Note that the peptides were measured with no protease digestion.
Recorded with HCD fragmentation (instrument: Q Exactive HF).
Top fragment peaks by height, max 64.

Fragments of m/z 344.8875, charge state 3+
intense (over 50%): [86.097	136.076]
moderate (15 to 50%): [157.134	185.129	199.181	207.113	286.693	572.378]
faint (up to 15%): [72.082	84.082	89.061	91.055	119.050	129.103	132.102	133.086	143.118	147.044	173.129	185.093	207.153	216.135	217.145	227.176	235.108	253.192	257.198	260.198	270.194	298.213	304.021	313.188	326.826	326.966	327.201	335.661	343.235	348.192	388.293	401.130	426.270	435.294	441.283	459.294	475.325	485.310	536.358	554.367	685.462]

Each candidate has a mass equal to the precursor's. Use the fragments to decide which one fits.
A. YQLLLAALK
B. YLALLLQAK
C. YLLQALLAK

B, i.e. YLALLLQAK. How many b and y ions does each candidate match? 2 for A, 7 for B and 1 for C.

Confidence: probable
Competing matches: LAYLGAKVVV - outside chance
Identified fragments (top candidate): 84.082 is imm. K-NH3 | 86.097 is imm. L/I | 129.103 is y1-H2O+ | 136.076 is imm. Y | 157.134 is LA-CO internal | 185.129 is LA internal | 199.181 is LL-CO internal | 227.176 is LL internal | 286.693 is y5++ | 298.213 is LAL internal | 313.188 is LQA internal | 343.235 is y6++ | 348.192 is b3+ | 426.270 is LLQA internal | 435.294 is y8++ | 441.283 is y4-H2O+ | 459.294 is y4+ | 572.378 is y5+ | 685.462 is y6+